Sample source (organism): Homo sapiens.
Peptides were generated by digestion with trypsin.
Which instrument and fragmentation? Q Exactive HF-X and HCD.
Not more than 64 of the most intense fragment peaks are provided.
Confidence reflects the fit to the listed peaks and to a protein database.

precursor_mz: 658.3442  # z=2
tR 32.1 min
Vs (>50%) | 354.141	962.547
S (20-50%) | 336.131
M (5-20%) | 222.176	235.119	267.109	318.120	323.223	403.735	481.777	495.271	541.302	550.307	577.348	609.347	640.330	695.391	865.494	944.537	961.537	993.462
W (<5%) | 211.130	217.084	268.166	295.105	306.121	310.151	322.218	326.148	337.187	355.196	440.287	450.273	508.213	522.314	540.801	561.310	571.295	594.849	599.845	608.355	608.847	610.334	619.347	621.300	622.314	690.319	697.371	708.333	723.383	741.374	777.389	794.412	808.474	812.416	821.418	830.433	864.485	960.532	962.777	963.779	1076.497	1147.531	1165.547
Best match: SEHPGLSIGDTAK(+4)
Reliability: secure
Alternative assignments: nothing close
Chemical formula: C55H86[2H]4N16O21; Calculated mass: 1314.6718 Da; Mass error: +1.6 ppm; Backbone bonds with an ion: 10 of 12; Source protein: High mobility group protein B2 (HMGB2, P26583); Species: Homo sapiens; Measured neutral mass: 1314.674 Da
Peak annotations:
222.176 → y2
323.223 → y3
495.271 → y5
608.355 → y6
695.391 → y7
808.474 → y8
865.494 → y9
962.547 → y10
481.777 → y10++
550.307 → y11++
217.084 → b2
354.141 → b3
508.213 → b5
621.300 → b6
708.333 → b7
821.418 → b8
993.462 → b10
1165.547 → b12
944.537 → y10-H2O
541.302 → y11-H2O++
336.131 → b3-H2O
690.319 → b7-H2O
1076.497 → b11-H2O
1147.531 → b12-H2O
326.148 → a3
235.119 → internal-HP
267.109 → internal-EH
268.166 → internal-PGL
355.196 → internal-PGLS